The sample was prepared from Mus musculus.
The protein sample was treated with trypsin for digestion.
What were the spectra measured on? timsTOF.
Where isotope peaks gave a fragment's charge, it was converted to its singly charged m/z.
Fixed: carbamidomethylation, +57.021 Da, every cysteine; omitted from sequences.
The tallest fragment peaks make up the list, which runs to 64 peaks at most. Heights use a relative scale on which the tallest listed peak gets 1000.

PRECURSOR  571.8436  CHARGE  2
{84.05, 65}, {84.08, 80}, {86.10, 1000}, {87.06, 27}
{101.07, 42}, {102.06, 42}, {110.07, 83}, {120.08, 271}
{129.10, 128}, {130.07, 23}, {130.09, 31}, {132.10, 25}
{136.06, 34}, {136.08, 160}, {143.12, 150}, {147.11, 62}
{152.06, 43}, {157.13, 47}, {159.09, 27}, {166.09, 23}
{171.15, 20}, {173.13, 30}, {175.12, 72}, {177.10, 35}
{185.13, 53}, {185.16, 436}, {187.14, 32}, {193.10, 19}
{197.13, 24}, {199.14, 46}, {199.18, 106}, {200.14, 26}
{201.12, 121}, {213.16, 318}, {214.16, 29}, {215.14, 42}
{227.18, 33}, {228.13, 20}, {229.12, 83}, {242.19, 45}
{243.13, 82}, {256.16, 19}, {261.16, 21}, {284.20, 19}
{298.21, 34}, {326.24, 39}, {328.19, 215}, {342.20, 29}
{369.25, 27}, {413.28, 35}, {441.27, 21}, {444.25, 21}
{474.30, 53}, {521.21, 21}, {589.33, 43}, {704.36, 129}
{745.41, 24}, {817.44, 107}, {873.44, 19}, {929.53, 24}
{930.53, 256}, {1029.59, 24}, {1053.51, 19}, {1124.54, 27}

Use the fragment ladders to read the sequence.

Charge 2+ and m/z 571.8436 put the neutral mass of the precursor at 1141.673 Da.

y ladder as read from the C-terminus, with water plus a proton (19.018) as the base:
y1 175.12: +156.10 = R
y ion 474.30: +299.18 = a gap that fits L/I + W (order open)
y ion 589.33: +115.03 = D
y ion 704.36: +115.03 = D
y ion 817.44: +113.08 = L/I
y ion 930.53: +113.09 = L/I
y ion 1029.59: +99.06 = V
The last y ion falls 113.09 short of MH+, which corresponds to L/I

The b series is read from the N-terminus and starts from a proton (1.007):
b2 213.16: +212.15 = a gap that fits L/I + V (order open)
b3 326.24: +113.08 = L/I

Sequence with mass gaps: LVLLDD[299.18 Da]R. Each L may be isoleucine.

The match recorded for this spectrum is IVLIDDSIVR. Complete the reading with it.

299.18 Da is SIV, whose residues add up to 299.185.
The peptide's calculated mass is 1141.671 Da.

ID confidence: near certain, 99%
Peak labels:
175.12	y1
474.30	y4
589.33	y5
704.36	y6
817.44	y7
930.53	y8
1029.59	y9
213.16	b2
326.24	b3
185.16	a2
173.13	internal-SI-CO
199.18	internal-LI-CO
201.12	internal-SI
227.18	internal-LI
229.12	internal-ID
342.20	internal-LID
441.27	internal-VLID
86.10	immonium L/I